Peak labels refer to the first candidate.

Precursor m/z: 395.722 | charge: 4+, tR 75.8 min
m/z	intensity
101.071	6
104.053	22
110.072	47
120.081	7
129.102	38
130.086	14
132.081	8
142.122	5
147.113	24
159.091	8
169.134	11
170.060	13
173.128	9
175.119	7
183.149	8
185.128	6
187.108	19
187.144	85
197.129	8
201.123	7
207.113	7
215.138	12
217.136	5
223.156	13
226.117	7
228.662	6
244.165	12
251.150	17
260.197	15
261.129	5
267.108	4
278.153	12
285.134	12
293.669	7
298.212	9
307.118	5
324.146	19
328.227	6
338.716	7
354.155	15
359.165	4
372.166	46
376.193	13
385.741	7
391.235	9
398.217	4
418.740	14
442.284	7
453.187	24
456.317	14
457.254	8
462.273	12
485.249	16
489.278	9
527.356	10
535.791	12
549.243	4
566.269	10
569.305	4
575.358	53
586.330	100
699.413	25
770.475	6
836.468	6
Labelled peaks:
110.072	H immonium
129.102	y1-18
453.187	b3
147.113	y1
104.053	M immonium
324.146	b2
260.197	y2
456.317	y4
130.086	y1-17
566.269	b4
527.356	y5
159.091	W immonium
442.284	y8^2
385.741	y7^2
770.475	y7
228.662	y4^2
328.227	y6^2
Assignment: WHELMLDKAPVLK [secure, 99%]
Modified residues: none
Share of listed intensity explained: 29%
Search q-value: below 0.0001
Protein: Acid ceramidase (ASAH1, Q13510)
Position in protein: 62-74
Protein's organism: Homo sapiens
Precursor neutral mass: 1578.859 Da

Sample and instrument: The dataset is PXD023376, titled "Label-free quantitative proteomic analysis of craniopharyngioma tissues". Species sampled: Homo sapiens. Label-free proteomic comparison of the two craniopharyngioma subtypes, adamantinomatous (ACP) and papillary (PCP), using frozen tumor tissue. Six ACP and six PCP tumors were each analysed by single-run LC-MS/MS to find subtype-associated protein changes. The sample: material: tumor tissue; clinical group: papillary craniopharyngioma. Digested with trypsin. Which instrument and fragmentation? Q Exactive Plus and HCD.